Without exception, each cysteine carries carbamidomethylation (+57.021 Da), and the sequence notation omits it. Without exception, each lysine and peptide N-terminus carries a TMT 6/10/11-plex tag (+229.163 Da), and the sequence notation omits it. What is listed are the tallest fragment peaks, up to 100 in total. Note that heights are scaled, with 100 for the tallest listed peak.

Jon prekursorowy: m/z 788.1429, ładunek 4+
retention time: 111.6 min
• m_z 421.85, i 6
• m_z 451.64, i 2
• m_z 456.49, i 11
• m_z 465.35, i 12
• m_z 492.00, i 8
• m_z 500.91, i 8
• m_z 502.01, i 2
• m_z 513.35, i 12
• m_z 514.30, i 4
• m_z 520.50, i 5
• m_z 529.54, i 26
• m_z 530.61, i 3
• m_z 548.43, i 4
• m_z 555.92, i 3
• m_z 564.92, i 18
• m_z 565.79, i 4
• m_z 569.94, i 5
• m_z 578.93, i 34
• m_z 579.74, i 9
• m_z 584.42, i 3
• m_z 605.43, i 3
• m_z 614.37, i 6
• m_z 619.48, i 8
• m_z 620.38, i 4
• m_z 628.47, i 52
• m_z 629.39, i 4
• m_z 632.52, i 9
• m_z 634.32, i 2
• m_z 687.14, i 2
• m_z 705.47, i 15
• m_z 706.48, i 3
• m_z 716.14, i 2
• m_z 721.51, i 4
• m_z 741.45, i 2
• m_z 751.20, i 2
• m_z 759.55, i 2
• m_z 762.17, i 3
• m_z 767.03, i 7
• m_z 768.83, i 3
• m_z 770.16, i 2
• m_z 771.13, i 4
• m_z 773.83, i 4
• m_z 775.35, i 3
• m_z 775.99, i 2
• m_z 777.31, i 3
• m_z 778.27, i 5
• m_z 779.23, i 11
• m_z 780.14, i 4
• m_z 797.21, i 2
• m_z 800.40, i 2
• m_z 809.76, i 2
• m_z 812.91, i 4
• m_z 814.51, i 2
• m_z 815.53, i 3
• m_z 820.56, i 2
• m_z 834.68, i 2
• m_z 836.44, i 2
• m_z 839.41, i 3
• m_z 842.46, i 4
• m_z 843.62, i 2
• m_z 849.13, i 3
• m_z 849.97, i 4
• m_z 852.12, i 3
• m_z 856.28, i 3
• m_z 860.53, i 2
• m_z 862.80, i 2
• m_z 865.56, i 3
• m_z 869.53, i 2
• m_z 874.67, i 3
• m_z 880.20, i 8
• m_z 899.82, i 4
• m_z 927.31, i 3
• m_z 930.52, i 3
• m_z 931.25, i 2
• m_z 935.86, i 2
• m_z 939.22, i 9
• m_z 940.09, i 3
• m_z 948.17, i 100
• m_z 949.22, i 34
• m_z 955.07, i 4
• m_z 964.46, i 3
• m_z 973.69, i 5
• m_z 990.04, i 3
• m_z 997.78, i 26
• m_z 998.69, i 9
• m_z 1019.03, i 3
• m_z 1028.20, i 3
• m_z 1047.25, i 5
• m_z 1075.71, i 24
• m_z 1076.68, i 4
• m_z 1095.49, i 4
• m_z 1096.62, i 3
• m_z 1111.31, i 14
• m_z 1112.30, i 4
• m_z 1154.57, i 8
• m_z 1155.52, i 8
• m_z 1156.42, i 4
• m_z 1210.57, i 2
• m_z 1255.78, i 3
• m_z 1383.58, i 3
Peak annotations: [(513.35, "y5"), (584.42, "y6"), (721.51, "y7"), (836.44, "y8"), (964.46, "y9"), (1095.49, "y10"), (1210.57, "y11"), (948.17, "y18++"), (632.52, "y18+++"), (997.78, "y19++"), (1075.71, "y21++"), (1111.31, "y22++"), (1154.57, "y23++"), (634.32, "b3"), (705.47, "b4"), (842.46, "b5"), (465.35, "b6++"), (500.91, "b7++"), (529.54, "b8++"), (578.93, "b9++"), (1255.78, "b10"), (628.47, "b10++"), (880.20, "b23+++"), (939.22, "y18-H2O++"), (619.48, "b10-H2O++"), (514.30, "y5 isotope"), (706.48, "b4 isotope"), (843.62, "b5 isotope"), (1096.62, "y10 isotope")]
Candidate: MCLAHSAGVVPTSQSLADMQDHAPAIGR [0.99]
Modifications: only the fixed ones
Monoisotopic mass: 3148.5419 Da
Backbone bonds with an ion: 15 of 27
Protein's organism: Homo sapiens
Order not shown by the fragments: M1-L3, P11-A17, P24-R28

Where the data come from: The sample under study is from Homo sapiens. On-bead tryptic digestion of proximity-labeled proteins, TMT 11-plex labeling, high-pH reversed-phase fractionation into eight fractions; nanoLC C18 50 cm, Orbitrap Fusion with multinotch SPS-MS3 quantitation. Proteins were proteolysed with trypsin. Instrument used: Orbitrap Fusion. Fragmentation used: CID. Fragments were measured at unit resolution, so match them within 0.5 m/z.